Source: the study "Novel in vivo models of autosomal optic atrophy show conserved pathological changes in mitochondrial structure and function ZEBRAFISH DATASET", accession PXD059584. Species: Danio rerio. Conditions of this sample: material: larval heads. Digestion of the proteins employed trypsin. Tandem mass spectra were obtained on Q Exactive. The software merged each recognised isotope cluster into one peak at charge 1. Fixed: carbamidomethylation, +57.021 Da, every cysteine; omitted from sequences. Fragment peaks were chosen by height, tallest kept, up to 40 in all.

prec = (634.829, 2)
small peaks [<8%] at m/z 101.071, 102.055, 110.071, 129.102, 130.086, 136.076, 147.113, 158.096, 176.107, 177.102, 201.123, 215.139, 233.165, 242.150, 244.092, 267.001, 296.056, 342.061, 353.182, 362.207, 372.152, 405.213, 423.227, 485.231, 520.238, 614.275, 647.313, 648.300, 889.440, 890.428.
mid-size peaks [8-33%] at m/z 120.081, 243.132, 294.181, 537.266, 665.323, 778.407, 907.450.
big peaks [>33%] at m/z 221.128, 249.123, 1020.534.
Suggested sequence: TFLEIQNEFK (0.99)
Mods: none
Molecular formula: C59H89N13O18
Monoisotopic mass: 1267.6449 Da
Matched intensity: 89%
Bonds covered: 8 of 9
Taxon: Danio rerio
Neutral mass: 1267.643 Da
Peaks accounted for:
m/z 101.071: Imm-Q
m/z 102.055: Imm-E
m/z 120.081: Imm-F
m/z 129.102: y1-H2O
m/z 130.086: y1-NH3
m/z 147.113: y1
m/z 215.139: LE-CO internal
m/z 221.128: a2
m/z 242.150: IQ internal
m/z 243.132: LE internal
m/z 244.092: NE internal
m/z 249.123: b2
m/z 294.181: y2
m/z 362.207: b3
m/z 372.152: QNE internal
m/z 405.213: y3-H2O
m/z 423.227: y3
m/z 485.231: EIQN internal
m/z 520.238: y4-NH3
m/z 537.266: y4
m/z 647.313: y5-H2O
m/z 648.300: y5-NH3
m/z 665.323: y5
m/z 778.407: y6
m/z 889.440: y7-H2O
m/z 890.428: y7-NH3
m/z 907.450: y7
m/z 1020.534: y8